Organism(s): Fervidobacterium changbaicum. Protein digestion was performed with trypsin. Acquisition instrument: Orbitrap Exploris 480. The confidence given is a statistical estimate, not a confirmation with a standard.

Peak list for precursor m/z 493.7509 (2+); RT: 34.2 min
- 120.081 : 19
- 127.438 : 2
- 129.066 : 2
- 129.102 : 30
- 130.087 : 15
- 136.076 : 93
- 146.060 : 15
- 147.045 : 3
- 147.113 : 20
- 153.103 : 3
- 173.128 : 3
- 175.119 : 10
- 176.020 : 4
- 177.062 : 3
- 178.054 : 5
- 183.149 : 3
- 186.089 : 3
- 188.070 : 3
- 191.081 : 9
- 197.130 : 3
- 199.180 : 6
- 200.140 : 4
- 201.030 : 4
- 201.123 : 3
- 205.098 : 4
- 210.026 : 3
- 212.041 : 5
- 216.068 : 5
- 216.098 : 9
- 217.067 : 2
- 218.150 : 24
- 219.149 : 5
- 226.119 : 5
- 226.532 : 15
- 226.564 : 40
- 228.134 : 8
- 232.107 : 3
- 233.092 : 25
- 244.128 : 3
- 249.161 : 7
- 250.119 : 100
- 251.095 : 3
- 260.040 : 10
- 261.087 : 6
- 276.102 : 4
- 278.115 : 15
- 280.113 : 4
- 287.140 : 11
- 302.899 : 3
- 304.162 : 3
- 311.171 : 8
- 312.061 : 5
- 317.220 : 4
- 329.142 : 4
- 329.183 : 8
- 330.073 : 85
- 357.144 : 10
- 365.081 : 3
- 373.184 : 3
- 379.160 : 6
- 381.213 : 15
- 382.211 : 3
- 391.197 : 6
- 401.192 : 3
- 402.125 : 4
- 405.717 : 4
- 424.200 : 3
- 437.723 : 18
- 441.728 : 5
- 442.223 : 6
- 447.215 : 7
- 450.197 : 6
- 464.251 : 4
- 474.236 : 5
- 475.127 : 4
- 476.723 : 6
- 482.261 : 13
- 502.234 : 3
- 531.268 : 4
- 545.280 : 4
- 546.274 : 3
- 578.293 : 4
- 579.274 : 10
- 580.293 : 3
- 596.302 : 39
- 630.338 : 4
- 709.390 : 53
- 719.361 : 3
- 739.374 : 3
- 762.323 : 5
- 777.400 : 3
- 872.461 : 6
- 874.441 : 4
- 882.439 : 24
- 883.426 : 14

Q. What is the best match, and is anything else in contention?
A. NYLNTYAK, probability 0.99

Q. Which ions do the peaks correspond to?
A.
  129.102 y1-H2O
  130.087 y1-NH3
  136.076 immonium Y
  147.113 y1
  200.140 y2-H2O
  201.123 y2-NH3
  216.098 internal-NT
  218.150 y2
  228.134 internal-LN
  250.119 a2
  261.087 b2-NH3
  278.115 b2
  311.171 internal-LNT-H2O
  329.183 internal-LNT
  373.184 b3-H2O
  379.160 internal-NTY
  381.213 y3
  391.197 b3
  450.197 internal-NTYA
  464.251 y4-H2O
  482.261 y4
  578.293 y5-H2O
  579.274 y5-NH3
  596.302 y5
  709.390 y6